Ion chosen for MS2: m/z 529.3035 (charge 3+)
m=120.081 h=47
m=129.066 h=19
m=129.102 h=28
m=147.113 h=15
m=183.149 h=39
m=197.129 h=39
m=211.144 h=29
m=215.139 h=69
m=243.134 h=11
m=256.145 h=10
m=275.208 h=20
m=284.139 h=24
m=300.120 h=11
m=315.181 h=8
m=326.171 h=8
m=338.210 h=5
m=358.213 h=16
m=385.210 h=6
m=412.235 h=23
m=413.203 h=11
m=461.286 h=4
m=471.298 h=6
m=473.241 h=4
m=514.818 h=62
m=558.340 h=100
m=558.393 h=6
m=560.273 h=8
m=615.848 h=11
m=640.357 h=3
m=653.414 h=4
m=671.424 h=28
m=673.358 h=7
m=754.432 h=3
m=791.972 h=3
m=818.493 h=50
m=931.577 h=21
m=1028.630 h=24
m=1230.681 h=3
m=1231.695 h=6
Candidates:
1. EIISDPLFIPWKK (prob. 99%)
Calculated mass: 1584.8916 Da
Mass error: -1.8 ppm
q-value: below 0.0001
Source protein: F-box DNA helicase 1 (FBH1, Q8NFZ0)
Protein positions: 245-257
Neutral mass: 1584.889 Da
Peak annotations: 558.340 -> y4 | 215.139 -> a2 | 514.818 -> y8^2 | 818.493 -> y6 | 120.081 -> imm. F | 183.149 -> int(PL-CO) | 211.144 -> int(PL) | 129.102 -> y1-H2O | 671.424 -> y5 | 1028.630 -> y8 | 284.139 -> int(PW) | 412.235 -> int(PWK) | 931.577 -> y7 | 275.208 -> y2 | 358.213 -> int(PLF) | 147.113 -> y1 | 243.134 -> b2 | 615.848 -> y10^2 | 413.203 -> int(ISDP) | 300.120 -> int(SDP) | 256.145 -> int(PW-CO) | 326.171 -> int(DPL) | 315.181 -> int(WK) | 471.298 -> int(PLFI) | 338.210 -> b3-H2O | 473.241 -> int(DPLF) | 461.286 -> y3 | 1230.681 -> y10 | 754.432 -> int(PLFIPW)

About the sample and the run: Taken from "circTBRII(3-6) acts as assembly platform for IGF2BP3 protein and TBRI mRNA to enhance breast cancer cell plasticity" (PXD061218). This one is from Homo sapiens. Sample details: strain: MDA-MB-231; material: cell lysate; extract: RNA pull-down with biotinylated antisense probe, on-bead tryptic digest. Digestion: trypsin. Peptides were fragmented with HCD and the spectra were recorded on Orbitrap Exploris 480.